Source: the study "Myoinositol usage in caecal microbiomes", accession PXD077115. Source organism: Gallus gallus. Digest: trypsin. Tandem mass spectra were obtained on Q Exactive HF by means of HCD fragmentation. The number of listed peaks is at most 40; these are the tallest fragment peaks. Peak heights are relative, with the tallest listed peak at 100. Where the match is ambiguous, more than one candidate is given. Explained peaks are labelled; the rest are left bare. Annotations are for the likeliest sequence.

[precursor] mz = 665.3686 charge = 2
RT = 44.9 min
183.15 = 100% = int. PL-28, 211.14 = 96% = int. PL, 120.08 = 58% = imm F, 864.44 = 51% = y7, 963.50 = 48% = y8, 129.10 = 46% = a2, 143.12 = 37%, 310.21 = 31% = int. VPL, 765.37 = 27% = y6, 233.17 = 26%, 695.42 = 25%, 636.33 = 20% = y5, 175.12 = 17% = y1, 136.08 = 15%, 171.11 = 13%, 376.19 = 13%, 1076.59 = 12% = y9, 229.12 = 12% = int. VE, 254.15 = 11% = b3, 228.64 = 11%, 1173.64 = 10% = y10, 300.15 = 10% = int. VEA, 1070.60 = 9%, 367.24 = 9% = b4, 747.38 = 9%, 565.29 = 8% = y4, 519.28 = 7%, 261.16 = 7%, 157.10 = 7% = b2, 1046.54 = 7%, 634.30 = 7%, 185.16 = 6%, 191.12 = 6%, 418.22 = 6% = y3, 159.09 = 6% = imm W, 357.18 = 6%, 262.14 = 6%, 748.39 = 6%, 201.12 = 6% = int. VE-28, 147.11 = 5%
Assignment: GVPLVVEAFGWR
Match probability: 99%
Other contenders: none close
Chemical formula: C64H96N16O15; Matched intensity: 73%; Cleavages seen: 9 of 11; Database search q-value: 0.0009; Source protein: Phosphoenolpyruvate carboxykinase [GTP], mitochondrial (PCK2, P21642); Residues: 459-470